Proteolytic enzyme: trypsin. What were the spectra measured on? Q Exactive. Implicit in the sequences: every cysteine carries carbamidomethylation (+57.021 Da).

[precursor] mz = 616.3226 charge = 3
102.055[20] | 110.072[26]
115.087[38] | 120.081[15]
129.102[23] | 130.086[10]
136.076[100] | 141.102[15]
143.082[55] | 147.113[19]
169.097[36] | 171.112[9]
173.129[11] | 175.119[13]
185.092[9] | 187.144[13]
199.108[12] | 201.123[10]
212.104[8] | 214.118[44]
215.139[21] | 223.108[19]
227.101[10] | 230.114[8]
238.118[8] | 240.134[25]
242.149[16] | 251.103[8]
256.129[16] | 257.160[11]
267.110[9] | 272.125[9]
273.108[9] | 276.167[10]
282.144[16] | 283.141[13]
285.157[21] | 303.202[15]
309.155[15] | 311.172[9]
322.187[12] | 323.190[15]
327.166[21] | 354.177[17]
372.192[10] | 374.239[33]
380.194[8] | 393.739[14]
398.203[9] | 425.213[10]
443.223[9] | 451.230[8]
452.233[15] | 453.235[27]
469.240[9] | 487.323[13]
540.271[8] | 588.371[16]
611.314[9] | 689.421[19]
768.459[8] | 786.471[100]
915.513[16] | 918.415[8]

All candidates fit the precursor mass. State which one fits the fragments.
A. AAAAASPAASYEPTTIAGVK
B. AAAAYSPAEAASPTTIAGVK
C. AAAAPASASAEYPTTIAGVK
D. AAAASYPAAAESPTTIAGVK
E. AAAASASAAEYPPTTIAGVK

Answer: A

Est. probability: 98%
Fragment assignments:
y1: 147.11
y3: 303.20
y4: 374.24
y5: 487.32
y6: 588.37
y7: 689.42
y8: 786.47
y8(2+): 393.74
y9: 915.51
b2: 143.08
b3: 214.12
b4: 285.16
b6: 443.22
b7: 540.27
b8: 611.31
y1-H2O: 129.10
y1-NH3: 130.09
y8-H2O: 768.46
b6-H2O: 425.21
a2: 115.09
a4: 257.16
int(PA-CO): 141.10
int(PA): 169.10
int(PT-CO): 171.11
int(SP): 185.09
int(TI-CO): 187.14
int(PT): 199.11
int(AAS-H2O): 212.10
int(TI): 215.14
int(SY-CO): 223.11
int(EP): 227.10
int(AAS): 230.11
int(ASP-H2O): 238.12
int(PAA): 240.13
int(IAG): 242.15
int(SY): 251.10
int(ASP): 256.13
int(AASP): 327.17
imm(E): 102.06
imm(Y): 136.08